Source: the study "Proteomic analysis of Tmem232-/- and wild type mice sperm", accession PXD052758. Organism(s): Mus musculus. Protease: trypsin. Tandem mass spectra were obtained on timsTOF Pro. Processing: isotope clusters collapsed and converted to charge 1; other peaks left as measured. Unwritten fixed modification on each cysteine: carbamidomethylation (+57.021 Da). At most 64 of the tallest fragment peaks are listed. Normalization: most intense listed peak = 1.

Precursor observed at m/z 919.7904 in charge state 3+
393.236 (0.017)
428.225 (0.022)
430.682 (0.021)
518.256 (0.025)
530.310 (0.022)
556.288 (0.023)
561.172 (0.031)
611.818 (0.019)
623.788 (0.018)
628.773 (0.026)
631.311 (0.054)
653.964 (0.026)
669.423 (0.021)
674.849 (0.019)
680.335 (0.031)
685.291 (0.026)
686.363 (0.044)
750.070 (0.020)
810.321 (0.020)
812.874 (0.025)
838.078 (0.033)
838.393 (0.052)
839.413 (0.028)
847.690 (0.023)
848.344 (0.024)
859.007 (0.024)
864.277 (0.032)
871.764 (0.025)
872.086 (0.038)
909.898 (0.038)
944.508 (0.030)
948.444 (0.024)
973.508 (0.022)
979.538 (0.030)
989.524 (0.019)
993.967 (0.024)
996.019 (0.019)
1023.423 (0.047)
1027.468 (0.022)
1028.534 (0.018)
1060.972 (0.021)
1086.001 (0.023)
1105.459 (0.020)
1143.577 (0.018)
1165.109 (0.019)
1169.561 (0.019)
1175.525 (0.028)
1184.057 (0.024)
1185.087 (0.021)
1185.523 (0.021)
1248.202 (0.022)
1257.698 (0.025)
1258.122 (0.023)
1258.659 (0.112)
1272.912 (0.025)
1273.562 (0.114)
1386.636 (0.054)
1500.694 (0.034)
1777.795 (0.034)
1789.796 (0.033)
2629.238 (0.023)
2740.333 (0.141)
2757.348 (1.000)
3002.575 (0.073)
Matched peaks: 430.682 [b7²⁺]; 530.310 [y4]; 628.773 [b10-NH3²⁺]; 686.363 [y11²⁺]; 993.967 [b16²⁺]; 1023.423 [b8]; 1273.562 [b10]; 1386.636 [b11]; 1500.694 [b12]; 2629.238 [y21]; 2757.348 [prec]
Interpretation: KDWNSNDYLHLNPQNFQIHFVK, 0.90
Modifications: none
Chemical formula: C127H181N35O35
Calculated mass: 2756.3459 Da
Error: +1.2 ppm
Intensity explained: 47%
Backbone bonds with an ion: 8 of 21
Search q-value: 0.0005
Protein's organism: Mus musculus
Precursor neutral mass: 2756.349 Da
Residues whose order the peaks leave open: D2-D7, L9-H10, P13-F16, Q17-I18, H19-K22